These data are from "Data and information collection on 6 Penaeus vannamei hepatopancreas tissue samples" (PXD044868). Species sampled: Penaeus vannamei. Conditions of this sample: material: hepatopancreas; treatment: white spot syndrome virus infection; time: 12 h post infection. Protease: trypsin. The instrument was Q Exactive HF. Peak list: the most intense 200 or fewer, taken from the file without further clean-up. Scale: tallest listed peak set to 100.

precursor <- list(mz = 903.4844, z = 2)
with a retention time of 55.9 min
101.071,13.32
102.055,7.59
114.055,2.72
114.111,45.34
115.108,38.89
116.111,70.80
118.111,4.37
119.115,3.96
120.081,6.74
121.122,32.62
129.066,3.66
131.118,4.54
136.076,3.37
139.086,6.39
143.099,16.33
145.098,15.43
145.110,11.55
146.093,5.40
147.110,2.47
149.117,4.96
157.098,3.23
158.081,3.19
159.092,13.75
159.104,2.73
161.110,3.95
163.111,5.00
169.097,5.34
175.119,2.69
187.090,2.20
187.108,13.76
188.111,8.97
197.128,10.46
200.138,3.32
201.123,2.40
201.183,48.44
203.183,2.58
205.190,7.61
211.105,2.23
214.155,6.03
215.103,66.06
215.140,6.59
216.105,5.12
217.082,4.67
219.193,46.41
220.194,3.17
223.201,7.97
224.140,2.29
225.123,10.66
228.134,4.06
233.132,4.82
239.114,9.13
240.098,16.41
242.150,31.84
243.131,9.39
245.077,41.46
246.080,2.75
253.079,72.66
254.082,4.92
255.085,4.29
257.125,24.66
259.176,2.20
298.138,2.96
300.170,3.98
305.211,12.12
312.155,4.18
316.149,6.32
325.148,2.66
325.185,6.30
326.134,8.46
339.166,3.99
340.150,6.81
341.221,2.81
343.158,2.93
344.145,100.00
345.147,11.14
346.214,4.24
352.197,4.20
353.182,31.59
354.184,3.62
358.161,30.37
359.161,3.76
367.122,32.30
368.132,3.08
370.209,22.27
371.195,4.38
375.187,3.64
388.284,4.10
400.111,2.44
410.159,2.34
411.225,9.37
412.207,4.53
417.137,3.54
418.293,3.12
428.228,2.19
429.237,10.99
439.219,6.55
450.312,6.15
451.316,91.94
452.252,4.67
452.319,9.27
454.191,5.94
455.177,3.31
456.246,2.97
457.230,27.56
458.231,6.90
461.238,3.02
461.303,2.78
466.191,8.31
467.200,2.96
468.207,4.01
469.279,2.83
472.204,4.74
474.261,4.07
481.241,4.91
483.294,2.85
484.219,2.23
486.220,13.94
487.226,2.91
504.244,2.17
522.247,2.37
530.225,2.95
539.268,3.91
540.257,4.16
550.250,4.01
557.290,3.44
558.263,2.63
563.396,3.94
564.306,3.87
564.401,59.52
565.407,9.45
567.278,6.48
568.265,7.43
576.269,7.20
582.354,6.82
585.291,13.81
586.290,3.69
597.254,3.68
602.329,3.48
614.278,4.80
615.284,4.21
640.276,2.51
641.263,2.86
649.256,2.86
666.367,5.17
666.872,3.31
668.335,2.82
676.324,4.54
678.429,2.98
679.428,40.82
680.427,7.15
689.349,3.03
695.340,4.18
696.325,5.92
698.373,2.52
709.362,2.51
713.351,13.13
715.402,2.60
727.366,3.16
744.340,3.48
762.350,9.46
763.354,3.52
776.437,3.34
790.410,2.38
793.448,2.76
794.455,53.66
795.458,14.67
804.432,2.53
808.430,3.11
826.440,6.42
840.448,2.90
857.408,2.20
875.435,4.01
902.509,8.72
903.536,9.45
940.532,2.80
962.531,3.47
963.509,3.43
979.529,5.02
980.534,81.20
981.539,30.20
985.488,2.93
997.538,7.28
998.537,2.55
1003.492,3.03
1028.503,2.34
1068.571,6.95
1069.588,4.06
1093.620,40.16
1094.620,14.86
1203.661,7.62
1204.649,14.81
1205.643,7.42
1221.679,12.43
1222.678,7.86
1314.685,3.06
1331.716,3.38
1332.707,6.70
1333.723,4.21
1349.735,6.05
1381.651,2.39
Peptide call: VDELQQLWDDLK(itraq8)
Estimated probability: 0.99
Next best: none
Modified residues: an iTRAQ 8-plex tag on K12
Theoretical neutral mass: 1804.9514 Da
Cleavages seen: 10 of 11
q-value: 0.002
Ions assigned: y1 = 451.316, y2 = 564.401, y3 = 679.428, y4 = 794.455, y5 = 980.534, y6 = 1093.620, y7 = 1221.679, y8 = 1349.735, b2 = 215.103, b3 = 344.145, b4 = 457.230, b5 = 585.291, b6 = 713.351, y5-H2O = 962.531, y5-NH3 = 963.509, y7-H2O = 1203.661, y7-NH3 = 1204.649, y8-H2O = 1331.716, y8-NH3 = 1332.707, y8-H2O 2+ = 666.367, b3-H2O = 326.134, b4-H2O = 439.219, b5-H2O = 567.278, b5-NH3 = 568.265, b6-H2O = 695.340, b6-NH3 = 696.325, a2 = 187.108, a3 = 316.149, a4 = 429.237, a5 = 557.290, int. LQ-CO = 214.155, int. EL-CO = 215.140, int. DE-CO = 217.082, int. EL-H2O = 225.123, int. LQ = 242.150, int. EL = 243.131, int. DE = 245.077, int. QQ = 257.125, int. LW = 300.170, int. DEL-H2O = 340.150, int. ELQ-H2O = 353.182, int. DEL = 358.161, int. LQQ = 370.209, int. ELQ = 371.195, int. WDD = 417.137, int. QLW = 428.228, int. LQQL = 483.294, int. DELQ = 486.220, int. LWDD = 530.225, imm Q = 101.071, imm E = 102.055, imm W = 159.092, tag ion = 305.211, reporter = 114.111, reporter = 115.108, reporter = 116.111, reporter = 118.111, reporter = 119.115, reporter = 121.122, b2 isotope = 216.105, int. DE isotope = 246.080, b3 isotope = 345.147, int. ELQ-H2O isotope = 354.184, int. DEL isotope = 359.161, y1 isotope = 452.319, b4 isotope = 458.231, int. DELQ isotope = 487.226, y2 isotope = 565.407, b5 isotope = 586.290, y8-H2O 2+ isotope = 666.872, y3 isotope = 680.427, y4 isotope = 795.458, y5 isotope = 981.539, y6 isotope = 1094.620, y7-NH3 isotope = 1205.643, y7 isotope = 1222.678